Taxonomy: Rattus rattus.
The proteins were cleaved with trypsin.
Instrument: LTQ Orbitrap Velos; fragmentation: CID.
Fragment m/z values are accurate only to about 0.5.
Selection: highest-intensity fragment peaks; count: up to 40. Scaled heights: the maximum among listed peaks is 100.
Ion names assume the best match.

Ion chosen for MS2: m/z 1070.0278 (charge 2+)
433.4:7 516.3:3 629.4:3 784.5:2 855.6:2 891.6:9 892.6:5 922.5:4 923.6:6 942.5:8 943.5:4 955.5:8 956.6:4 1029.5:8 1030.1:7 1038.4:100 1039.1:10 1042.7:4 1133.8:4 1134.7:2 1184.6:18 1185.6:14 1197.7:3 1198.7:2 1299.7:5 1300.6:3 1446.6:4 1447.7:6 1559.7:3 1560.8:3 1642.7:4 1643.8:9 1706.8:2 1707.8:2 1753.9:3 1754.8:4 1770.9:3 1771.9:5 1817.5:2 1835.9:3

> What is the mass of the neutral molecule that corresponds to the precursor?
A neutral mass of 2138.041 Da follows from (m/z − 1.00728) × 2.

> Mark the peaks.
- y6, 784.5
- y8 +SA, 942.5
- y10 +LE, 1184.6
- y11 +D, 1299.7
- y12 +F, 1446.6
- y13 +L, 1559.7
- y14 +M(+15.99), 1706.8
- b1 +(+304.21)-Q, 433.4
- b5, 955.5
- b7 +LE, 1197.7
- y8 M+1, 943.5
- b5 M+1, 956.6
- y10 M+1, 1185.6
- b7 M+1, 1198.7
- y11 M+1, 1300.6
- y13 M+1, 1560.8
- y14 M+1, 1707.8

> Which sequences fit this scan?
(+304.21)-QM(+15.99)LFDLESAYNAFNR (99%)